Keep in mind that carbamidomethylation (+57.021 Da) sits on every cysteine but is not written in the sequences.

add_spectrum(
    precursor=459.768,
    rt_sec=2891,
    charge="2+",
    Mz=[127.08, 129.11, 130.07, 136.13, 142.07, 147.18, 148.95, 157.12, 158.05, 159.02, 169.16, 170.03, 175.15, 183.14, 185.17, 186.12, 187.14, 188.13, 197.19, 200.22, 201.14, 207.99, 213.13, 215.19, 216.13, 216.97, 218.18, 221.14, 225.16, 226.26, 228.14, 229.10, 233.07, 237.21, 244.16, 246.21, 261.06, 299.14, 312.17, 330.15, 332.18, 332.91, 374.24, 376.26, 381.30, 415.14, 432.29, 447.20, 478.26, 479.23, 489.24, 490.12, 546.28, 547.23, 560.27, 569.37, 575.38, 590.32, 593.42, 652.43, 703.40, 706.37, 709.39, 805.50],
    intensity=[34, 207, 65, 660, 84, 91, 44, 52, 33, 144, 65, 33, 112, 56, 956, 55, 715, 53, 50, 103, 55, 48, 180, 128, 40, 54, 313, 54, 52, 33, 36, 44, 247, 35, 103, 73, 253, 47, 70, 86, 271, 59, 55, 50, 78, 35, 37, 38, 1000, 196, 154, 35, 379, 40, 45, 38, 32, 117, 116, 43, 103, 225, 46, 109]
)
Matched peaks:
147.18  y1+ +K
218.18  y2+ +A
381.30  y3+ +Y
478.26  y4+ +P
593.42  y5+ +D
706.37  y6+ +L
805.50  y7+ +V
213.13  b2+ +LV
129.11  y1-H2O+
200.22  y2-H2O+
575.38  y5-H2O+
185.17  a2+
136.13  immonium Y
479.23  y4+ isotope
Top hit: LVLDPYAK (99%)
PTMs: none
Formula: C44H71N9O12
Calculated monoisotopic mass: 917.5222 Da
Matched intensity: 48%
Bond coverage: 7 of 7
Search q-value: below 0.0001
Protein: Glycogen debranching enzyme GlgX (glgX, I7GFV2)
Location: 94-101
Observed mass: 917.521 Da

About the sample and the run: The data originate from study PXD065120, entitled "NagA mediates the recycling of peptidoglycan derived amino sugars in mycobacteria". The sample is from Mycolicibacterium smegmatis. The sample: material: whole cells; medium: Middlebrook 7H9; time: mid-exponential phase (OD600 0.8); genotype: wild type. Enzymatic digestion was performed using trypsin. Measured on Orbitrap Fusion. The fragment scans are low resolution (about ±0.5 m/z).